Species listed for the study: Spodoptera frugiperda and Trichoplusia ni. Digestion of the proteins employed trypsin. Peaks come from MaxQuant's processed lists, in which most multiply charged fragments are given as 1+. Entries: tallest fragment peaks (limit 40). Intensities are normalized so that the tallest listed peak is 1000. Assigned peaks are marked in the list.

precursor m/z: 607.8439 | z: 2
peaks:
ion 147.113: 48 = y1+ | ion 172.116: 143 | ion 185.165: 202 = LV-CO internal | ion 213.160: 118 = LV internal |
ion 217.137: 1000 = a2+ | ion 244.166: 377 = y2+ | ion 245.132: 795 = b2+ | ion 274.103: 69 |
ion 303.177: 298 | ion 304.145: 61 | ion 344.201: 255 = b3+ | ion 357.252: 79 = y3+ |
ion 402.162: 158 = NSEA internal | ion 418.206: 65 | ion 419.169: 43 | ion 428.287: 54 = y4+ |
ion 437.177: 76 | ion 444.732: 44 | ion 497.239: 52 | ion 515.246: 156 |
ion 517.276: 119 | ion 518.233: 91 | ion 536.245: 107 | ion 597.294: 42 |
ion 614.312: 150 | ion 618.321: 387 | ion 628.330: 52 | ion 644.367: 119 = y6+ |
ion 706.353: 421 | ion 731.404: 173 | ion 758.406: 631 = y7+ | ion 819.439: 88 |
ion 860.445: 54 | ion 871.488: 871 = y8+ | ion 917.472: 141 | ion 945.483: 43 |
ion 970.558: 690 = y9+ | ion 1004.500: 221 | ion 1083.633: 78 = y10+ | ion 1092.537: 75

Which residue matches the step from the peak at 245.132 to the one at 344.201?
Taking the difference yields 99.069, in agreement with valine (V), residue mass 99.068.

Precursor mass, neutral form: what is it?
Applying (m/z − 1.00728) × 2 yields 1213.673 Da.

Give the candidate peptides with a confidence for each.
1. MLVINSEALPK: almost certain